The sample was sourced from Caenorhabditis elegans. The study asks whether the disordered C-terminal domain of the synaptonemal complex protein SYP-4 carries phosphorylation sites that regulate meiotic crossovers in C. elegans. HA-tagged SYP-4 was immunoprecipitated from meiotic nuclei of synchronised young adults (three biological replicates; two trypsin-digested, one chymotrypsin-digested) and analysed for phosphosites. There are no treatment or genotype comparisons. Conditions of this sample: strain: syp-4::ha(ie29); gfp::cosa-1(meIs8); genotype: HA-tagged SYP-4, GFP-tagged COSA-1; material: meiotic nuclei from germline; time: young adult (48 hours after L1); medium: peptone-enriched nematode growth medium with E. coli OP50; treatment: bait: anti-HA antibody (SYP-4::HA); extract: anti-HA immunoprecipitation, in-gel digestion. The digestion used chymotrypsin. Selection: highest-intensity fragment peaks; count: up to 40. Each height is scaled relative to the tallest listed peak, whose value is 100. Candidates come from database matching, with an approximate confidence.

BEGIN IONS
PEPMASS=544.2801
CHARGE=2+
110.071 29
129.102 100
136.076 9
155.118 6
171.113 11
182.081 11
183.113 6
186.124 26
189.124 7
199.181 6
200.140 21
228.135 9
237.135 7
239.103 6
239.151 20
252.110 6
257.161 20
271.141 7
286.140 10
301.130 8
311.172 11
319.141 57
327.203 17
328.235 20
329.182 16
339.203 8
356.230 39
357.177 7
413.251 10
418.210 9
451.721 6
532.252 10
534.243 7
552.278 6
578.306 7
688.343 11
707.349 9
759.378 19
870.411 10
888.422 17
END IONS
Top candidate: AKEAGVNVHY [99%]
Mods: none
Molecular formula: C48H74N14O15
Monoisotopic mass: 1086.5458 Da
Precursor mass error: -0.1 ppm
Matched intensity: 43%
Bonds covered: 7 of 9
Cleavage: one end was not made by the enzyme
Order not shown by the fragments: A1-K2, G5-V6
Fragment matches: 110.071 [imm. H], 136.076 [imm. Y], 182.081 [y(1)], 183.113 [b(2)-NH3], 200.140 [b(2)], 228.135 [int. AGV], 271.141 [int. GVN], 301.130 [y(2)-H2O], 311.172 [b(3)-H2O], 319.141 [y(2)], 329.182 [b(3)], 357.177 [int. EAGV], 418.210 [y(3)], 532.252 [y(4)], 688.343 [y(6)], 759.378 [y(7)], 870.411 [y(8)-H2O], 888.422 [y(8)]